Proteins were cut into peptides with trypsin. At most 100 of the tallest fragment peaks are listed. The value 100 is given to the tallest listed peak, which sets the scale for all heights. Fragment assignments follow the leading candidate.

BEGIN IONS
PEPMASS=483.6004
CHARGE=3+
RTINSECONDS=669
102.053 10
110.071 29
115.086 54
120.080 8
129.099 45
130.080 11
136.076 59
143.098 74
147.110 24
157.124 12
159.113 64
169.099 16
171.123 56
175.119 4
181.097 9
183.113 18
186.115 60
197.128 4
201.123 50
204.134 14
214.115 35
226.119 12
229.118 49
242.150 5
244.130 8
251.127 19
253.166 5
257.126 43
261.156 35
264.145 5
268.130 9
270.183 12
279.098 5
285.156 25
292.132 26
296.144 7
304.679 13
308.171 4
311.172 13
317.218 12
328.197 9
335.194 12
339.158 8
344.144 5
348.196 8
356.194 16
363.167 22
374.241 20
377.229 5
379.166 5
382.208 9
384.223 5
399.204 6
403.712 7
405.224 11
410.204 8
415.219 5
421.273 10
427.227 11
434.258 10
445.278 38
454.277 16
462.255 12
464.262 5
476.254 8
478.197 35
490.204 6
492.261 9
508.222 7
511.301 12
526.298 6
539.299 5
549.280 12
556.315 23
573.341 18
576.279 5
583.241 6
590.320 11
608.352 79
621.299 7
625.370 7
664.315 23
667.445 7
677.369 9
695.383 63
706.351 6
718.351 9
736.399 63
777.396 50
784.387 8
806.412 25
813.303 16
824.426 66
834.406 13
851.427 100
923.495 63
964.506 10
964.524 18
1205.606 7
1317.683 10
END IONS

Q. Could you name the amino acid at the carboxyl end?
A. Residue: lysine (K).

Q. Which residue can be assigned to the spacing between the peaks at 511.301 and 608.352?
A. Difference 97.051, in line with proline (P) (residue mass 97.053).

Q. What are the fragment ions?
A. 110.071 = imm. H | 115.086 = a2 | 147.110 = y1 | 159.113 = y3²⁺ | 204.134 = y2 | 257.126 = b3 | 270.183 = VAV internal | 285.156 = ANV internal | 304.679 = y6²⁺ | 308.171 = GHL internal | 317.218 = y3 | 328.197 = a4 | 348.196 = y7²⁺ | 356.194 = b4 | 384.223 = NVAV internal | 403.712 = y8-H2O²⁺ | 405.224 = PGHL internal | 410.204 = b5-NH3 | 415.219 = VVES internal | 427.227 = b5 | 454.277 = y4 | 462.255 = y9²⁺ | 511.301 = y5 | 526.298 = b6 | 608.352 = y6 | 625.370 = b7 | 677.369 = y7-H2O | 695.383 = y7 | 736.399 = b8-H2O | 806.412 = y8-H2O | 824.426 = y8 | 923.495 = y9

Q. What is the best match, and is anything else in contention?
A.
  AANVAVVESPGHLGK - 99%

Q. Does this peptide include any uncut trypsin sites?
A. Zero.

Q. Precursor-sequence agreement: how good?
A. Theoretical m/z 483.6001; mass error +0.7 ppm.

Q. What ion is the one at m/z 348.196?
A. The identity of the m/z 348.196 peak is y7²⁺: the last 7 residues (SPGHLGK), charge 2+.